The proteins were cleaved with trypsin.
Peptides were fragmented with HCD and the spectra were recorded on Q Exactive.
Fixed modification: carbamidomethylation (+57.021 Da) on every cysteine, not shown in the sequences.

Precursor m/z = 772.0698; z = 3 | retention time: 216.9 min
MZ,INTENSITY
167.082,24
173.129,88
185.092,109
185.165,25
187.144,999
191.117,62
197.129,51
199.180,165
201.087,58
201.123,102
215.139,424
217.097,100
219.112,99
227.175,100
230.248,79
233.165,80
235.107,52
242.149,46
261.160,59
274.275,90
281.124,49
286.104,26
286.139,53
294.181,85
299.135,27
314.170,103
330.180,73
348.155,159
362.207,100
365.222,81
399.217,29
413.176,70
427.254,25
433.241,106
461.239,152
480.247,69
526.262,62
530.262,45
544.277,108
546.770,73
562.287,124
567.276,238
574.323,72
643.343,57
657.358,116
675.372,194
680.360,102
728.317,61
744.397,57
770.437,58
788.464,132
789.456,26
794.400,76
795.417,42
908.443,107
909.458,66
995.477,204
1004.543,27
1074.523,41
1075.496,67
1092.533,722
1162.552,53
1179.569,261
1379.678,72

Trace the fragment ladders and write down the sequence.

The precursor, m/z 772.0698 with charge state 3+, has neutral mass 2313.188 Da.

y ions in order from the C-terminus, measured from water plus a proton (19.018):
y2 294.181: +275.163 = a gap that fits F + K (order open)
y3 365.222: +71.041 = A
y4 480.247: +115.025 = D
y5 567.276: +87.029 = S
y6 680.360: +113.084 = L/I
y7 794.400: +114.040 = N
y8 908.443: +114.043 = N
y9 995.477: +87.034 = S
y10 1092.533: +97.056 = P
y11 1179.569: +87.036 = S
y13 1379.678: +200.109 = a gap that fits L/I + S, or T + V (order open)
Subtract the last y ion from the whole peptide (MH+): 934.52 = a gap, not read here

b series, N-terminal end first, starting from the mass of a proton (1.007):
b2 215.139: +214.132 = a gap that fits L/I + T (order open)
b3 362.207: +147.068 = F
b4 433.241: +71.034 = A
b5 562.287: +129.046 = E
b6 675.372: +113.085 = L/I

Between the cleavages of b 675.372 and y 1379.678, by the precursor mass: 260.15 = a gap that fits F + L/I (order open)

From these steps alone: [214.132]FAEL[260.15][200.109]SPSNNLSDA[275.163]. L stands for leucine or isoleucine, which have the same mass.

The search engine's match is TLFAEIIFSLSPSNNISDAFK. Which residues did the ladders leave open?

- TL: calculated 214.132, observed 214.132
- IF: calculated 260.152, observed 260.15
- SL: calculated 200.116, observed 200.109
- FK: calculated 275.163, observed 275.163
The whole peptide comes to 2313.189 Da, against 2313.188 measured.

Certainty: 99%
Fragment assignments: 167.082 int(SP-H2O), 173.129 int(SL-CO), 185.092 int(SP), 187.144 a2, 191.117 int(FA-CO), 197.129 b2-H2O, 199.180 int(II-CO), 201.087 int(AE), 201.123 int(SL), 215.139 b2, 217.097 int(FS-H2O), 219.112 int(FA), 227.175 int(II), 233.165 int(LF-CO), 235.107 int(FS), 261.160 int(LF), 281.124 int(PSN-H2O), 294.181 y2, 299.135 int(PSN), 314.170 int(AEI), 348.155 int(FAE), 362.207 b3, 365.222 y3, 413.176 int(PSNN), 427.254 int(AEII), 433.241 b4, 461.239 int(LFAE), 480.247 y4, 526.262 int(PSNNI), 544.277 b5-H2O, 546.770 y10++, 562.287 b5, 567.276 y5, 657.358 b6-H2O, 675.372 b6, 680.360 y6, 770.437 b7-H2O, 794.400 y7, 908.443 y8, 995.477 y9, 1004.543 b9-H2O, 1074.523 y10-H2O, 1075.496 y10-NH3, 1092.533 y10, 1179.569 y11, 1379.678 y13